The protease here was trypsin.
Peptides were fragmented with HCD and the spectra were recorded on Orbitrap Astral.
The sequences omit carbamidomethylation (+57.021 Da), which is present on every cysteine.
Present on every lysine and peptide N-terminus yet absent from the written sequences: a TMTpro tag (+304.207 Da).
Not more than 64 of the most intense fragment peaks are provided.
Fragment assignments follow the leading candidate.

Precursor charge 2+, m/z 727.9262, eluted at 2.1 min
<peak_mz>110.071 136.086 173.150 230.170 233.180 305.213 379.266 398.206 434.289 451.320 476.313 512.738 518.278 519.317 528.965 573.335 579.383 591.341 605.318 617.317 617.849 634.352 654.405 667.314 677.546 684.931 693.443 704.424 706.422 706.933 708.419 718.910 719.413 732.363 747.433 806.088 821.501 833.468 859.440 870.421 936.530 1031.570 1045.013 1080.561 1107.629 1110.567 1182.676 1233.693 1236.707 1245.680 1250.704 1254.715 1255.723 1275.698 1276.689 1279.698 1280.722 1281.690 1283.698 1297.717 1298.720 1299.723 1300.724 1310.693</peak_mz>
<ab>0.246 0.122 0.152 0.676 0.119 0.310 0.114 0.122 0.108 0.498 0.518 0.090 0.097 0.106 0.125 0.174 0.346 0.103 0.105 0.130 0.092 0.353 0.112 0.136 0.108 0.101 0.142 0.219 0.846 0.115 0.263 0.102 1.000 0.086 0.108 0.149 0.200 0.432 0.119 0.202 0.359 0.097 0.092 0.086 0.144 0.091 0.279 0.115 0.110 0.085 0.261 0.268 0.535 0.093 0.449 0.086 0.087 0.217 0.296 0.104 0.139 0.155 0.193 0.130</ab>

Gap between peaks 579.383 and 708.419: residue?
Delta = 129.036; match: glutamate (E) (residue mass 129.043).

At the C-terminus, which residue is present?
K, that is, lysine.

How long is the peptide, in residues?
Length: 7 residues.

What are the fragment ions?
{"451.320": "y1 +K", "579.383": "y2 +Q", "708.419": "y3 +E", "821.501": "y4 +L", "936.530": "y5 +D", "519.317": "b2 +GR[+0.9840]", "634.352": "b3 +D", "747.433": "b4 +L", "434.289": "y1-NH3", "617.317": "b3-NH3", "859.440": "b5-NH3", "718.910": "prec-H2O++", "719.413": "prec-NH3++", "305.213": "tag ion"}

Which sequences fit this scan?
GR[+0.9840]DLEQK, 0.85

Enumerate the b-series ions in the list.
b2, b3 and b4.

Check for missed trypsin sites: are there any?
None.

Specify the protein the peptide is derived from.
Microtubule-associated protein 1A (MAP1A, P78559), residues 1412 to 1418.